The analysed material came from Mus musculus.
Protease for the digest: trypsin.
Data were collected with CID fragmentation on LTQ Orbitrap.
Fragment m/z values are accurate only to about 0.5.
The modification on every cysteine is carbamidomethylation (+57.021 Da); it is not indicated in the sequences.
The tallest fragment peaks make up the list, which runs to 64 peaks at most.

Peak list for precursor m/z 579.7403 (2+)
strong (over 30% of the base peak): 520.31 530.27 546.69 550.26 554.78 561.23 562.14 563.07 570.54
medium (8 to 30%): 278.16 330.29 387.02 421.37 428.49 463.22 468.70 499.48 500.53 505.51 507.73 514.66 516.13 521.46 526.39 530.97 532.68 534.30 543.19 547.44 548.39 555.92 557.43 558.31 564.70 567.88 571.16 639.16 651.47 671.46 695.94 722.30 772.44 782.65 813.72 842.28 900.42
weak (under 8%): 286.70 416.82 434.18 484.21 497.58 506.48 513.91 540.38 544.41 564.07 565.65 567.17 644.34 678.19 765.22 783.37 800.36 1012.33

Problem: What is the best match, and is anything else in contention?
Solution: [Carbamyl]-DYDAMGSQTK
ID confidence: 85%
Also possible: none

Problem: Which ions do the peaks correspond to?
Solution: 463.22 -> y(4); 520.31 -> y(5); 651.47 -> y(6); 722.30 -> y(7); 639.16 -> b(5); 783.37 -> b(7); 1012.33 -> b(9); 678.19 -> b(6)-H2O; 765.22 -> b(7)-H2O; 570.54 -> precursor-H2O++; 521.46 -> y(5) isotope

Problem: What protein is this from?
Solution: RuvB-like 2 (Ruvbl2, Q9WTM5), residues 214 to 223.

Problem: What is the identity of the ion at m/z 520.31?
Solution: Ion: y(5). m/z: 520.31. Corresponds to the last 5 residues (GSQTK), charge 1+.